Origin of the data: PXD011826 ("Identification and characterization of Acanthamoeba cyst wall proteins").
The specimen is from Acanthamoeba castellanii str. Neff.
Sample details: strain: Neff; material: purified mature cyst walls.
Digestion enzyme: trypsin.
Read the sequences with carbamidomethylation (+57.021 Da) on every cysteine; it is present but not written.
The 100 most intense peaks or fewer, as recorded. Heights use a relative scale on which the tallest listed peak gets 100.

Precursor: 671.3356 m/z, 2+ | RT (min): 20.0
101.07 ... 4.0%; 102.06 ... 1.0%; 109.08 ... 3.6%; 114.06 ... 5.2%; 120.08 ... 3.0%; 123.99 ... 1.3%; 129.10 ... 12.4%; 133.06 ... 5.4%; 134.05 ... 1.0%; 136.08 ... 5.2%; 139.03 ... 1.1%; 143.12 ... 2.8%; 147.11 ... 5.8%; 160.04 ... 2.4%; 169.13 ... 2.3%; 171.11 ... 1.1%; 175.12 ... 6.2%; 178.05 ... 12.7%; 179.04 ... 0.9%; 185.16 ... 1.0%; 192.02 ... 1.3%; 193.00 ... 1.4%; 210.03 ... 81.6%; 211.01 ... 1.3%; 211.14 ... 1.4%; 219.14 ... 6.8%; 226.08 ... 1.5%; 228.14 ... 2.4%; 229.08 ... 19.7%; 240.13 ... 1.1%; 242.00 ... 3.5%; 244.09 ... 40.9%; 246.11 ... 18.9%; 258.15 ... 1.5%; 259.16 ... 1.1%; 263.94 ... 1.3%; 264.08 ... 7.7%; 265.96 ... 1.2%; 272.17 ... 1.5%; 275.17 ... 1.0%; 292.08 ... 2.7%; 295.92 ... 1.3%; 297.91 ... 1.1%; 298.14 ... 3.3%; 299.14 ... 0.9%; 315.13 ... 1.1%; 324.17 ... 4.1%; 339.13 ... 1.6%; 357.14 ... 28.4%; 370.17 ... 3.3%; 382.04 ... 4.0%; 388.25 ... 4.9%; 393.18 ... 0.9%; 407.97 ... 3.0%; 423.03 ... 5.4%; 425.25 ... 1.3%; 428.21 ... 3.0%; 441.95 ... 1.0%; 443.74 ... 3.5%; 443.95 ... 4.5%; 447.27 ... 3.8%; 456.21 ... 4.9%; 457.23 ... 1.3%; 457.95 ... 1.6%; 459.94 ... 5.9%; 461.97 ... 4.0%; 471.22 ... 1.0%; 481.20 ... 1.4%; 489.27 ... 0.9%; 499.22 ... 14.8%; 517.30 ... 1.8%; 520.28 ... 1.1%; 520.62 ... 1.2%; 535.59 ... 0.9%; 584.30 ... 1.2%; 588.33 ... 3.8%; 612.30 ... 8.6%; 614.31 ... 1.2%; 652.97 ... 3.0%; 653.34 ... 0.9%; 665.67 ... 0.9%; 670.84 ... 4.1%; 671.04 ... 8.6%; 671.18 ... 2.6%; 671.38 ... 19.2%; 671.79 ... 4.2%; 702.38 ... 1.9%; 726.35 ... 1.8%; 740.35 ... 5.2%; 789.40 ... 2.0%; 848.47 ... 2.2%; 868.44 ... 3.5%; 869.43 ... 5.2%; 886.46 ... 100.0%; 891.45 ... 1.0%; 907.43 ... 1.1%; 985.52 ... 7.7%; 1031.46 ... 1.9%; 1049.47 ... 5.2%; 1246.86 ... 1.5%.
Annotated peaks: 147.11 y1+ +K, 275.17 y2+ +Q, 388.25 y3+ +I, 517.30 y4+ +E, 588.33 y5+ +A, 702.38 y6+ +N, 886.46 y8+ +PS, 443.74 y8++, 985.52 y9+ +V, 114.06 b1+ +(ac)-A, 229.08 b2+ +D, 357.14 b3+ +Q, 456.21 b4+ +V, 129.10 y1-H2O+, 258.15 y2-NH3+, 869.43 y8-NH3+, 339.13 b3-H2O+, 428.21 a4+, 299.14 int(PSN), 315.13 int(NAE), 370.17 int(PSNA), 499.22 int(PSNAE), 612.30 int(PSNAEI), 101.07 imm Q, 102.06 imm E
Matches:
#1 (ac)-ADQVPSNAEIQK (99%)
Precursor error: -0.4 ppm
Matched intensity: 41%
Cleavages seen: 10 of 11
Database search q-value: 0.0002
From protein: HAM1-like N-terminal domain-containing protein (ACA1_113500, L8H497)
Protein's organism: Acanthamoeba castellanii
Residues the ladder does not order: P5-S6